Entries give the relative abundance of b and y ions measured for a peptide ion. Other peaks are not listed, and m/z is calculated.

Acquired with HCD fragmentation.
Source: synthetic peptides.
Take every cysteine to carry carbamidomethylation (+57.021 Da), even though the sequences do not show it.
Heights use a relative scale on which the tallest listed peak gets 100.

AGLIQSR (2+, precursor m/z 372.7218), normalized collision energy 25
    (129.066 8) "b2"
    (175.119 5) "y1"
    (242.150 29) "b3"
    (252.150 10) "y4++"
    (262.151 13) "y2"
    (308.692 8) "y5++"
    (337.203 2) "y6++"
    (355.234 3) "b4"
    (390.210 84) "y3"
    (503.294 100) "y4"
    (616.378 19) "y5"
    (673.399 31) "y6"

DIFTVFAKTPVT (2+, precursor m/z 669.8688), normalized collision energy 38
    (120.066 22) "y1"
    (219.134 7) "y2"
    (229.118 100) "b2"
    (316.187 61) "y3"
    (376.187 24) "b3"
    (417.234 28) "y4"
    (477.234 22) "b4"
    (545.329 20) "y5"
    (576.303 4) "b5"
    (612.355 4) "y11++"
    (616.366 15) "y6"
    (723.371 4) "b6"
    (763.435 20) "y7"
    (794.408 2) "b7"
    (862.503 4) "y8"
    (1023.551 13) "b9"

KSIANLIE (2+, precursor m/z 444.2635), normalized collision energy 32
    (148.060 78) "y1"
    (216.134 2) "b2"
    (257.653 1) "b5++"
    (261.145 17) "y2"
    (314.195 2) "b6++"
    (329.218 8) "b3"
    (400.255 8) "b4"
    (514.298 39) "b5"
    (627.382 100) "b6"
    (740.466 10) "b7"

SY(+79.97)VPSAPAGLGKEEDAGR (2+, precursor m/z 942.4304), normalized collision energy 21
    (175.119 2) "y1"
    (303.178 17) "y3"
    (331.069 3) "b2"
    (418.204 2) "y4"
    (430.137 17) "b3"
    (600.304 2) "y12++"
    (614.222 4) "b5"
    (685.259 24) "b6"
    (727.865 100) "y15++"
    (777.400 19) "y16++"
    (861.406 9) "y8"
    (1031.512 4) "y10"
    (1199.601 44) "y12"
    (1270.639 8) "y13"
    (1337.614 3) "b13"
    (1454.723 7) "y15"
    (1581.683 13) "b15"

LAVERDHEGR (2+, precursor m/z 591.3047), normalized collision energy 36
    (175.119 49) "y1"
    (185.128 46) "b2"
    (232.140 100) "y2"
    (361.183 9) "y3"
    (385.189 8) "y6++"
    (475.738 8) "b8++"
    (498.242 95) "y4"
    (499.244 11) "y8++"
    (534.763 10) "y9++"
    (613.269 24) "y5"
    (684.367 87) "b6"
    (821.426 9) "b7"
    (950.469 39) "b8"
    (1007.490 10) "b9"

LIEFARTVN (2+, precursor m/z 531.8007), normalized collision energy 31
    (133.061 12) "y1"
    (227.175 35) "b2"
    (356.218 7) "b3"
    (475.259 1) "y8++"
    (489.278 4) "y4"
    (560.315 13) "y5"
    (574.324 3) "b5"
    (707.383 33) "y6"
    (730.425 1) "b6"
    (831.472 4) "b7"
    (836.426 100) "y7"
    (930.541 6) "b8"
    (949.510 7) "y8"

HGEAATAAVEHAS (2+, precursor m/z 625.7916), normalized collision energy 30
    (106.050 2) "y1"
    (195.088 36) "b2"
    (314.146 42) "y3"
    (324.130 19) "b3"
    (355.167 6) "b8++"
    (395.167 12) "b4"
    (404.701 9) "b9++"
    (443.188 17) "y4"
    (466.204 15) "b5"
    (528.751 7) "y11++"
    (537.752 100) "b11++"
    (542.257 6) "y5"
    (567.252 5) "b6"
    (573.270 60) "b12++"
    (613.294 6) "y6"
    (638.289 11) "b7"
    (684.331 5) "y7"
    (709.326 22) "b8"
    (785.379 8) "y8"
    (808.395 23) "b9"
    (856.416 8) "y9"
    (927.453 12) "y10"
    (937.437 71) "b10"
    (1056.496 10) "y11"
    (1113.517 24) "y12"

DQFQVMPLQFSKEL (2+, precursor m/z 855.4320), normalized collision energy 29
    (132.102 5) "y1"
    (244.093 100) "b2"
    (389.239 13) "y3"
    (391.161 26) "b3"
    (476.271 17) "y4"
    (481.271 3) "y8++"
    (519.220 32) "b4"
    (618.288 41) "b5"
    (623.340 20) "y5"
    (733.889 4) "y12++"
    (749.329 11) "b6"
    (751.398 10) "y6"
    (961.535 86) "y8"
    (1092.576 54) "y9"
    (1191.644 25) "y10"
    (1234.593 2) "b10"
    (1319.703 10) "y11"
    (1466.771 5) "y12"

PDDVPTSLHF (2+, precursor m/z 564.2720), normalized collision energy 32
    (166.086 17) "y1"
    (213.087 15) "b2"
    (303.145 46) "y2"
    (328.114 100) "b3"
    (351.184 5) "y6++"
    (400.719 2) "y7++"
    (416.229 5) "y3"
    (427.182 17) "b4"
    (481.733 3) "b9++"
    (503.261 6) "y4"
    (604.309 4) "y5"
    (701.362 80) "y6"
    (712.315 2) "b7"
    (800.430 21) "y7"
    (825.399 2) "b8"
    (915.457 9) "y8"
    (1030.484 13) "y9"

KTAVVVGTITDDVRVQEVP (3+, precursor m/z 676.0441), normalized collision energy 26
    (116.071 81) "y1"
    (215.139 8) "y2"
    (230.150 1) "b2"
    (378.734 3) "b8++"
    (400.255 3) "b4"
    (435.276 3) "b9++"
    (485.800 5) "b10++"
    (499.324 8) "b5"
    (598.392 9) "b6"
    (600.827 3) "b12++"
    (728.412 6) "b14++"
    (756.461 9) "b8"
    (764.404 3) "y14++"
    (777.946 4) "b15++"
    (841.975 12) "b16++"
    (869.545 8) "b9"
    (906.497 100) "b17++"
    (956.031 90) "b18++"
    (1056.532 3) "y9"
    (1200.647 3) "b12"

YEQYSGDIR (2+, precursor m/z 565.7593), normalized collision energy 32
    (175.119 10) "y1"
    (274.145 3) "y5++"
    (288.203 100) "y2"
    (293.113 30) "b2"
    (355.677 1) "y6++"
    (403.230 4) "y3"
    (421.172 14) "b3"
    (460.251 15) "y4"
    (547.283 47) "y5"
    (584.235 1) "b4"
    (710.347 54) "y6"
    (838.405 53) "y7"
    (967.448 13) "y8"

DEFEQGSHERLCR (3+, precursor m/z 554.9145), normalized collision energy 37
    (175.119 14) "y1"
    (245.077 51) "b2"
    (302.671 1) "y4++"
    (335.150 2) "y2"
    (367.192 2) "y5++"
    (392.145 1) "b3"
    (435.722 8) "y6++"
    (448.234 7) "y3"
    (479.238 9) "y7++"
    (507.749 49) "y8++"
    (571.778 73) "y9++"
    (604.335 5) "y4"
    (636.299 82) "y10++"
    (709.833 100) "y11++"

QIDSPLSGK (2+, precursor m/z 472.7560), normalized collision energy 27
    (147.113 8) "y1"
    (204.134 13) "y2"
    (242.150 8) "b2"
    (251.155 8) "y5++"
    (291.166 34) "y3"
    (294.671 4) "y6++"
    (352.185 2) "y7++"
    (404.250 7) "y4"
    (408.727 2) "y8++"
    (501.303 79) "y5"
    (588.335 35) "y6"
    (703.362 100) "y7"
    (798.399 3) "b8"
    (816.446 8) "y8"